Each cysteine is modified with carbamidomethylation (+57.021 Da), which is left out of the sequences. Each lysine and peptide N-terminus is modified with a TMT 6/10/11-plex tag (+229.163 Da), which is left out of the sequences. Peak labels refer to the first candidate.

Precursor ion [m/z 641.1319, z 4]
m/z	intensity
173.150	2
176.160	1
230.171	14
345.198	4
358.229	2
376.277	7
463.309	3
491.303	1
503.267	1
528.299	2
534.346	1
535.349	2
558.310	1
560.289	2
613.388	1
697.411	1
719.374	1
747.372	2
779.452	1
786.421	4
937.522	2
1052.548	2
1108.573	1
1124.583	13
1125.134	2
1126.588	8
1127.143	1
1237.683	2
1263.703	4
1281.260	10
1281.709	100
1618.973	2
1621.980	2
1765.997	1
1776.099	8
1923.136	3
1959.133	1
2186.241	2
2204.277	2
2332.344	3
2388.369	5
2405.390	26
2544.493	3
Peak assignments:
  230.171 tag ion
  358.229 b1
  376.277 y1
  491.303 y2
  558.310 b3
  786.421 b5
  1281.260 prec++
  1776.099 y10
  2186.241 b14
  2204.277 y14
Candidates, best first:
1. QAELDGKSAKQNLDK 90%
Chemical formula: C100[13C]16H197N25[15N]4O34
Precursor mass error: -0.4 ppm
Explained intensity: 20%
Bond coverage: 5 of 14
Measured neutral mass: 2560.498 Da
Order taken from the database: A2-E3, L4-D5, G6-L13

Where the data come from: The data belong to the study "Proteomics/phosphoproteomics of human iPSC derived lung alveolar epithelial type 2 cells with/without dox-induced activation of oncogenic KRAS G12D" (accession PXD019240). Organism of origin: Homo sapiens. The sample: strain: iPSC line with NKX2-1 GFP and SFTPC tdTomato reporters; material: iPSC-derived alveolar epithelial type 2 cells; genotype: doxycycline-inducible KRAS G12D in AAVS1; extract: whole proteome; tmt mix: doxycycline vs vehicle. Protein cleavage by trypsin. Analysis was carried out on Q Exactive HF-X. Fragment m/z values are singly charged equivalents where a charge could be assigned, and as recorded otherwise.